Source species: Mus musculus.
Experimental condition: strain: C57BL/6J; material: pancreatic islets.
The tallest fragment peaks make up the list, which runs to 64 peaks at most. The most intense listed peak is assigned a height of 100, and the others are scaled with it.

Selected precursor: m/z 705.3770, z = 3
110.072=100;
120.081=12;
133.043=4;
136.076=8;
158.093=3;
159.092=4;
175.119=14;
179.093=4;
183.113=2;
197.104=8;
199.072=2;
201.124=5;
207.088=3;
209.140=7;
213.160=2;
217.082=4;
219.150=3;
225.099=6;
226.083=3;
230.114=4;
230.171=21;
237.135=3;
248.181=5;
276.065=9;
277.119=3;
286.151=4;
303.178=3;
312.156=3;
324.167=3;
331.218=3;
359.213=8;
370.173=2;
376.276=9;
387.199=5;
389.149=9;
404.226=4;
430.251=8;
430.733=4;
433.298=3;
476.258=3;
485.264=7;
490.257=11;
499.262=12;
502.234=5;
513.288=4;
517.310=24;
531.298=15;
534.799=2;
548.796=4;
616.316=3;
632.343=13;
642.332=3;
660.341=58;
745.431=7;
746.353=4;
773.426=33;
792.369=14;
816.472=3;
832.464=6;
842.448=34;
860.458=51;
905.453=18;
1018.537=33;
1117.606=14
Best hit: [TMT6plex]-EATEISHVLLC[Carbamidomethyl]N[Deamidated]ITQR
Estimated confidence: 0.99
PTMs: a TMT 6/10/11-plex tag on the N-terminus, carbamidomethylation on C11 and deamidation on N12
Calculated monoisotopic mass: 2113.1040 Da
Mass error: +2.4 ppm
Cleavages seen: 15 of 15
Taxon: Mus musculus
Neutral mass: 2113.109 Da
Assigned peaks:
Imm-H: 110.072
Imm-C(cam): 133.043
y1-NH3+: 158.093
y1+: 175.119
internal IS-H2O: 183.113
internal SH-CO: 197.104
internal IS: 201.124
internal SH-H2O: 207.088
internal HV-CO: 209.140
internal VL: 213.160
internal SH: 225.099
internal TQ: 230.114
cleaved tag: 230.171
internal HV: 237.135
internal C[Carbamidomethyl]N[Deamidated]: 276.065
y2-NH3+: 286.151
y2+: 303.178
internal SHV: 324.167
a1+: 331.218
b1+: 359.213
y3-NH3+: 387.199
internal LC[Carbamidomethyl]N[Deamidated]: 389.149
y3+: 404.226
b2+: 430.251
b7-H2O++: 490.257
b7++: 499.262
internal LLC[Carbamidomethyl]N[Deamidated]: 502.234
b3-H2O+: 513.288
y4+: 517.310
b3+: 531.298
b8++: 548.796
y5+: 632.343
b4-H2O+: 642.332
b4+: 660.341
a5+: 745.431
b5+: 773.426
y6+: 792.369
a6+: 832.464
b6-H2O+: 842.448
b6+: 860.458
y7+: 905.453
y8+: 1018.537
y9+: 1117.606